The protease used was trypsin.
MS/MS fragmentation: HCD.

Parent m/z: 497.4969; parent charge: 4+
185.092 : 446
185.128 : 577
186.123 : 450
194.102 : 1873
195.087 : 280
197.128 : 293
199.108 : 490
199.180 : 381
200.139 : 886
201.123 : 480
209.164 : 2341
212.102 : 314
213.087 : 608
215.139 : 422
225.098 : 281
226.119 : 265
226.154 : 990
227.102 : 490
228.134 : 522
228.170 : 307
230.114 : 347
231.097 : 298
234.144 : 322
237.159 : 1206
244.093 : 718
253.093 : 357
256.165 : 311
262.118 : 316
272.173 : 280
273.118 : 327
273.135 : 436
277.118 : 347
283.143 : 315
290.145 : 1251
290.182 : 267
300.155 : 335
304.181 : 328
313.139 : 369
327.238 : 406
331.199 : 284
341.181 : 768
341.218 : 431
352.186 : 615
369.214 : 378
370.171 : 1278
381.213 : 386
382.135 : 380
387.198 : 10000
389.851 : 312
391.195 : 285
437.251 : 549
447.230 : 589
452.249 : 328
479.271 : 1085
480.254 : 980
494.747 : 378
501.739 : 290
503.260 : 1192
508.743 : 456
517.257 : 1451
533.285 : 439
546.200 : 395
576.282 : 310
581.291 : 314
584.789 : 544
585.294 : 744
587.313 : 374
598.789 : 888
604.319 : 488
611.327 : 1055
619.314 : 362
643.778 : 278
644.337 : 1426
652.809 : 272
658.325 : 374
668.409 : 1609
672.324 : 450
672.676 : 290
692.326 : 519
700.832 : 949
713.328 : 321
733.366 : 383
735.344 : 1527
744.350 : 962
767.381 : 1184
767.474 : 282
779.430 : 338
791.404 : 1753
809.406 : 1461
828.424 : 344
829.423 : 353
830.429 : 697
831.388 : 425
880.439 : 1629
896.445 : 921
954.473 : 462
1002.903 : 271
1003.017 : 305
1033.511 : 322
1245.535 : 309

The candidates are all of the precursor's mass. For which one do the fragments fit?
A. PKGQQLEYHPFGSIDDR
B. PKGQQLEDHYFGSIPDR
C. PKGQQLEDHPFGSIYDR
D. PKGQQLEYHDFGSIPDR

Option B, PKGQQLEDHYFGSIPDR. Matches among the b and y ions: 2 for A, 15 for B, 6 for C and 11 for D.

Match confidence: 0.99
Peak identities: 290.15 [y2], 387.20 [y3], 194.10 [y3^2], 587.31 [y5], 644.34 [y6], 791.40 [y7], 954.47 [y8], 226.15 [b2], 896.45 [b8], 1033.51 [b9], 517.26 [b9^2], 598.79 [b10^2], 672.32 [b11^2], 700.83 [b12^2], 744.35 [b13^2], 273.12 [y2-17], 370.17 [y3-17], 508.74 [b9-17^2], 692.33 [b12-17^2], 735.34 [b13-18^2], 185.09 [PD-28 internal], 186.12 [KG internal], 201.12 [SI internal], 213.09 [PD internal], 225.10 [DH-28 internal], 253.09 [DH internal], 382.14 [EDH internal]